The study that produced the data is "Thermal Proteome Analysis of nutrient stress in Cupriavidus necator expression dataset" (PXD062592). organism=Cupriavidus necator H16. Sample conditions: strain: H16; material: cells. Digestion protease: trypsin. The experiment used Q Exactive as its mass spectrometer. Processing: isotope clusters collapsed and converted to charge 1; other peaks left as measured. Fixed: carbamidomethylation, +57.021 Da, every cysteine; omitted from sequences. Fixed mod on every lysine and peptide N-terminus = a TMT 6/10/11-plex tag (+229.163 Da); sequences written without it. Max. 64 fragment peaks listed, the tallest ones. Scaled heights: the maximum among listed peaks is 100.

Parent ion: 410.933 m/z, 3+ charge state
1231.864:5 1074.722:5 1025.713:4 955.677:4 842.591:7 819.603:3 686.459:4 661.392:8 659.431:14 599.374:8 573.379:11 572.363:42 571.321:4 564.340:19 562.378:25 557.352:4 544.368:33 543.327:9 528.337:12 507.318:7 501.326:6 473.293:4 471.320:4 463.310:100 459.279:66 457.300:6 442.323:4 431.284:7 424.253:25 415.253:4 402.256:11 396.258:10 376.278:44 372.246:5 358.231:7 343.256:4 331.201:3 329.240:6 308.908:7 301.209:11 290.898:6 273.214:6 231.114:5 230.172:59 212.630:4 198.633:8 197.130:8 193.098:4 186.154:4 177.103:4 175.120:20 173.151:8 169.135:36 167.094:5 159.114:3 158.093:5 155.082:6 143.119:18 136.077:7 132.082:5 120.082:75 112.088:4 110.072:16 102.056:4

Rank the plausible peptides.
1) ATGIPVSK, probability 0.99

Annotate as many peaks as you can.
* 169.135 = internal PV-CO
* 197.130 = internal PV
* 230.172 = intact tag
* 273.214 = a1
* 301.209 = b1
* 376.278 = y1
* 402.256 = b2
* 431.284 = a3
* 459.279 = b3
* 463.310 = y2
* 544.368 = y3-H2O
* 562.378 = y3
* 572.363 = b4
* 659.431 = y4

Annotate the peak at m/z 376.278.
Identity of m/z 376.278: y1 - the last residue (K), charge 1+.

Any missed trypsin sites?
None present.

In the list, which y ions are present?
y1, y2, y3 and y4.